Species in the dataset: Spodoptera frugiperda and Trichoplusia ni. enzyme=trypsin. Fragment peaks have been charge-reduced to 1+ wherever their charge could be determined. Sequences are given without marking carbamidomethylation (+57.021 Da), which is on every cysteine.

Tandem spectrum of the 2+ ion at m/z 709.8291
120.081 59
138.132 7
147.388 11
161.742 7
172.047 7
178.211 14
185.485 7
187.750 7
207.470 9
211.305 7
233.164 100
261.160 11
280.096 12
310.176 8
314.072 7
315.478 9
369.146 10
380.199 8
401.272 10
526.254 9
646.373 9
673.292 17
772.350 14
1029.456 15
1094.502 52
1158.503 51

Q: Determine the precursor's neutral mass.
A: 1417.644 Da, calculated as (m/z − 1.00728) × 2.

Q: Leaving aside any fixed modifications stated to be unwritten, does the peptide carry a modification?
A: The answer is yes: oxidation on M7.

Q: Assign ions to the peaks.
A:
* 310.176 = y2
* 526.254 = y4
* 673.292 = y5
* 772.350 = y6
* 1029.456 = y8
* 1158.503 = y9
* 261.160 = b2
* 1094.502 = y9-CH4SO
* 233.164 = a2
* 120.081 = imm(F)

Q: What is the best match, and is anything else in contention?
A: FIEEQVM[+15.9949]ESYK, near certain, 99%

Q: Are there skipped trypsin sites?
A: None were missed.

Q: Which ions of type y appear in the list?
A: y2, y4, y5, y6, y8 and y9.

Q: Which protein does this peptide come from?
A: non-specific serine/threonine protein kinase (LOC113498229, A0A7E5W023, Trichoplusia ni), residues 1150 to 1160.

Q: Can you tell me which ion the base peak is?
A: Peak m/z 233.164 -> a2: the first 2 residues (FI), charge 1+, minus CO.